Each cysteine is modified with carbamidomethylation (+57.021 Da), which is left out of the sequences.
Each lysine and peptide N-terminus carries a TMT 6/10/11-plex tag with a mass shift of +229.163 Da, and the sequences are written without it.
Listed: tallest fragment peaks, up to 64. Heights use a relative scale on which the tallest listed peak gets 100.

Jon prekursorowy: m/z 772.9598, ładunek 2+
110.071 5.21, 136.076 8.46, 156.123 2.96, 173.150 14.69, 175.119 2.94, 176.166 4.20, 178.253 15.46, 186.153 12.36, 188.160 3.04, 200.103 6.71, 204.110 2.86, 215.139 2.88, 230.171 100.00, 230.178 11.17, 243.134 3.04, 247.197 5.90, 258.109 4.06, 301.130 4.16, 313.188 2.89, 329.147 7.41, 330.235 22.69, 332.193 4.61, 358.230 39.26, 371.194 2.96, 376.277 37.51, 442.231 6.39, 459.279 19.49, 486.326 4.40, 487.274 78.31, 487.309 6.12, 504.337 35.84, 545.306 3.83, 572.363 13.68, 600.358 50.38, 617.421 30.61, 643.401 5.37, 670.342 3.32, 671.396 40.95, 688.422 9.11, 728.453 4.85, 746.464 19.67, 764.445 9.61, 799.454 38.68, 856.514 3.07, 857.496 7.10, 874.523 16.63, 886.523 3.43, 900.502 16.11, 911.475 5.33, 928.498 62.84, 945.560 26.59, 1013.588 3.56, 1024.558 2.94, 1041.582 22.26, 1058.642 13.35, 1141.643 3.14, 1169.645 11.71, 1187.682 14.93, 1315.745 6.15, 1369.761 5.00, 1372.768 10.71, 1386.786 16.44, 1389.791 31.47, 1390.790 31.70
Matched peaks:
y1 376.277
y2 504.337
y3 617.421
y4 746.464
y5 874.523
y6 945.560
y7 1058.642
y8 1187.682
b1 358.230
b2 487.274
b3 600.358
b4 671.396
b5 799.454
b6 928.498
b7 1041.582
b8 1169.645
y2-H2O 486.326
y2-NH3 487.309
y4-H2O 728.453
y5-H2O 856.514
y5-NH3 857.496
b6-NH3 911.475
b7-NH3 1024.558
a1 330.235
a2 459.279
a3 572.363
a4 643.401
a6 900.502
a7 1013.588
a8 1141.643
p-NH3^2 764.445
int. AQ 200.103
int. EL-CO 215.139
int. EL 243.134
int. QE 258.109
int. LAQ 313.188
int. AQE 329.147
int. QEI 371.194
int. ELAQ 442.231
intact tag 230.171
Shortlist:
1. QELAQEIQK	99%
Modifications: only the fixed ones | Formula: C62[13C]8H119N15[15N]2O21 | Explained intensity: 79% | Bonds covered: 8 of 8

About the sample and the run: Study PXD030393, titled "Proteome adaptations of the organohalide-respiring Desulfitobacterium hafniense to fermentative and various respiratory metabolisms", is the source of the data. The material is from Desulfitobacterium hafniense DCB-2. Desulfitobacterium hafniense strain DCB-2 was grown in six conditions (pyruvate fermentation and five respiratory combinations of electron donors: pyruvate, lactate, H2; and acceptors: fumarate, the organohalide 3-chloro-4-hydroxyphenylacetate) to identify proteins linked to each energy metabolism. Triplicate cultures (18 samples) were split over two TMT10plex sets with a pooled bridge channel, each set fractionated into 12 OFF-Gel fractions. Conditions of this sample: strain: DCB-2; material: cells; extract: OFF-Gel peptide fraction; fraction: 02. Enzymatic digestion was performed using trypsin. Fragmentation by HCD; spectra measured on Orbitrap Fusion Lumos.